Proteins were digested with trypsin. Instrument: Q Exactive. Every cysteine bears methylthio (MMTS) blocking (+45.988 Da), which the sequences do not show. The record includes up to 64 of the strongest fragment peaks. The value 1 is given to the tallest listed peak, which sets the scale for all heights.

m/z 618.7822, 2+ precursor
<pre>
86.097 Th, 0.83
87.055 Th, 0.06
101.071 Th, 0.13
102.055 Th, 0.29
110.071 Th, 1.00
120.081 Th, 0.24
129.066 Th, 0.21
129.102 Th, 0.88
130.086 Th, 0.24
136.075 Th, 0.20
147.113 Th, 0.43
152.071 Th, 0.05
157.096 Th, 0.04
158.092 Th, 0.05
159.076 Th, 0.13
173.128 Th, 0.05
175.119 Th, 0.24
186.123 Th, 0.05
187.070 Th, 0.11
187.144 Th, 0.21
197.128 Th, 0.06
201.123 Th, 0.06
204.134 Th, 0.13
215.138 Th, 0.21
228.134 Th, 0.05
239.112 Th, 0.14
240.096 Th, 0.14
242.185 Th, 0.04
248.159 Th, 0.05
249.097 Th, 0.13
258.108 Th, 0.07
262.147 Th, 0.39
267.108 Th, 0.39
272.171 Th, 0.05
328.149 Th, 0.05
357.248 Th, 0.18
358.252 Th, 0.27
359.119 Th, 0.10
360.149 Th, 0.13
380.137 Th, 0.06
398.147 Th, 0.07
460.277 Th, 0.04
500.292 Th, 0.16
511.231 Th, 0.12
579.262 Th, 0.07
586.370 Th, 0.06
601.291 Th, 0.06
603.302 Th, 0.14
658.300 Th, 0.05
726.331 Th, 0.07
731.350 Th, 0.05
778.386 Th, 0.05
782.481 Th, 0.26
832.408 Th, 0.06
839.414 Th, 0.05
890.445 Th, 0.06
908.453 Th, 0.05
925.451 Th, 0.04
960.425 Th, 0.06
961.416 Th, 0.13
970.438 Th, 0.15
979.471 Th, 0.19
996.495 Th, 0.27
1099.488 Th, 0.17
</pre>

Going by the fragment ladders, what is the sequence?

The precursor, m/z 618.7822 with charge state 2+, has neutral mass 1235.550 Da.

The y-ion series, read from the C-terminus, with a start of 19.018 (water plus a proton):
y1 147.113: +128.095 = K
y 579.262: +432.149 = a gap, not read here
y 726.331: +147.069 = F
y 839.414: +113.083 = L/I
y 1099.488: +260.074 = a gap, perhaps E + M
From: last y ion; to: whole peptide (MH+); difference: 137.07 = H

b series read N-terminus first; origin at a proton (1.007):
b2 267.108: +266.101 = a gap, perhaps E + H
b3 398.147: +131.039 = M
b4 511.231: +113.084 = L/I
b5 658.300: +147.069 = F

Between the cleavages of b 267.108 and y 1099.488, by the precursor mass: 129.03 = E

The steps fix HEMLF<432.149>K, where a mass stands for residues that they leave open. Read L as L or I.

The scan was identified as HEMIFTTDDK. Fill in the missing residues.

- TTDD: calculated 432.149, observed 432.149
Its calculated mass is 1235.549 Da, and the precursor gives 1235.550.

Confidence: 0.99
Peaks accounted for:
- y1, 147.113
- y5, 579.262
- y6, 726.331
- y7, 839.414
- y9, 1099.488
- b2, 267.108
- b3, 398.147
- b4, 511.231
- b5, 658.300
- y1-18, 129.102
- y1-17, 130.086
- b2-18, 249.097
- b3-18, 380.137
- a2, 239.112
- imm L/I, 86.097
- imm E, 102.055
- imm H, 110.071
- imm F, 120.081